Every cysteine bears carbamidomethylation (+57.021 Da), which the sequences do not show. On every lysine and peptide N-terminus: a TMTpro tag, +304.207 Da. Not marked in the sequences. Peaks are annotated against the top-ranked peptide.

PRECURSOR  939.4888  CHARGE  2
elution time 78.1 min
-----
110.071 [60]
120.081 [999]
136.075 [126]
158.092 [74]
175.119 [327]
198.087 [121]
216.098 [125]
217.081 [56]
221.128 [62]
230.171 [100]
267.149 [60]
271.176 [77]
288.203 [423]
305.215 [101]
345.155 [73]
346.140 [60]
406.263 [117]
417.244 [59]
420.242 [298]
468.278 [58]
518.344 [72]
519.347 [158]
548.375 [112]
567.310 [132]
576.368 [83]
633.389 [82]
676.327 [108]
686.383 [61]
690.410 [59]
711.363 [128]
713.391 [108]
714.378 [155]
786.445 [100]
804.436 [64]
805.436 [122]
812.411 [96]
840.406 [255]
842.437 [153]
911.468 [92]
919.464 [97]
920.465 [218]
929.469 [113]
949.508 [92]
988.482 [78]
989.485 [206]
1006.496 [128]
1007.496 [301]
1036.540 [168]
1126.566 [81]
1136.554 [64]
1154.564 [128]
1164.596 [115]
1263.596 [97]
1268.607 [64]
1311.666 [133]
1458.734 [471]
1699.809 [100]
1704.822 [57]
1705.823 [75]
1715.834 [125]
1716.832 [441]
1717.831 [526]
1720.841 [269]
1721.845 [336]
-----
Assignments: 175.12 = y1 +R, 288.20 = y2 +L, 417.24 = y3 +E, 786.45 = y7, 949.51 = y8 +Y, 1036.54 = y9 +S, 1164.60 = y10 +Q, 1311.67 = y11 +F, 1458.73 = y12 +F, 420.24 = b1 +D, 567.31 = b2 +F, 714.38 = b3 +F, 842.44 = b4 +Q, 929.47 = b5 +S, 1263.60 = b8 +YGN, 158.09 = y1-NH3, 271.18 = y2-NH3, 686.38 = a3, 198.09 = int(QS-H2O), 216.10 = int(QS), 120.08 = F immonium, 136.08 = Y immonium, 305.22 = tag ion
Peptide matches:
  DFFQSYGNVVELR	99%
Modified residues: only the fixed ones; Chemical formula: C80[13C]7H129N19[15N]2O25; Calculated mass: 1876.9644 Da; Error: -0.7 ppm; Intensity explained: 45%; Bonds covered: 10 of 12; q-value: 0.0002; Protein match: Ras GTPase-activating protein-binding protein 1 (G3BP1, Q13283); Position in protein: 358-370; Observed mass: 1876.963 Da

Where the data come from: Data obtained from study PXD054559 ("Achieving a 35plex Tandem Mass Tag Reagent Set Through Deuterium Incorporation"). Sample: Homo sapiens. The proteins had been digested by trypsin. Dissociation method: HCD.